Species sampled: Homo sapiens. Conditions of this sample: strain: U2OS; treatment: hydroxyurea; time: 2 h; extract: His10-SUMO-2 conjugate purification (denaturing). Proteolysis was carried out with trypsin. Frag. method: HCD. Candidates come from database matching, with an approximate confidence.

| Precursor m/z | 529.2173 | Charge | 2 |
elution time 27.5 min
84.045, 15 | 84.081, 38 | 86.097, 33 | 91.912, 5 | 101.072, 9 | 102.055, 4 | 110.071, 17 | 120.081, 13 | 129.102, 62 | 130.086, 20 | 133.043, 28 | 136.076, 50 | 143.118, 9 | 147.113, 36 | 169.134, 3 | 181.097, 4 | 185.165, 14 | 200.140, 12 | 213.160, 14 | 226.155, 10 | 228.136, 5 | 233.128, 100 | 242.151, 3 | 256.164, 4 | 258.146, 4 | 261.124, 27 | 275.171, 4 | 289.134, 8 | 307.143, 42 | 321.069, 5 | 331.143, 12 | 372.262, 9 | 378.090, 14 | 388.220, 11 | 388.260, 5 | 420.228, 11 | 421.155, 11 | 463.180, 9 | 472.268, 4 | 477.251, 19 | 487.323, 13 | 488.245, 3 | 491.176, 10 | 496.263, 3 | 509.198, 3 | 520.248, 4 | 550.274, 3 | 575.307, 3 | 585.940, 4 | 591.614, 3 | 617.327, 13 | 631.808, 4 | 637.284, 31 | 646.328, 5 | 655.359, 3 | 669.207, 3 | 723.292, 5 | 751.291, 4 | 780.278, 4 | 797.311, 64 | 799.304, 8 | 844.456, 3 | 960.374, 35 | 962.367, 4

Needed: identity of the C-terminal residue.
Lysine, K.

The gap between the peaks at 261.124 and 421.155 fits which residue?
The distance between the peaks is 160.031, which fits the residue mass of cysteine (C) with carbamidomethylation, 160.031.

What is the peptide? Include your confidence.
PYC(+57.02)C(+57.02)GLC(+57.02)K
Reliability: 99%

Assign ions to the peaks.
84.081 imm(K-NH3)
86.097 imm(L/I)
129.102 y1-H2O
130.086 y1-NH3
133.043 imm(C(cam))
136.076 imm(Y)
147.113 y1
233.128 a2
261.124 b2
289.134 y2-H2O
307.143 y2
321.069 int C(+57.02)C(+57.02)
331.143 int C(+57.02)GL
378.090 int C(+57.02)C(+57.02)G
420.228 y3
421.155 b3
477.251 y4
491.176 int C(+57.02)C(+57.02)GL
637.284 y5
723.292 a6
751.291 b6
780.278 y6-NH3
797.311 y6
960.374 y7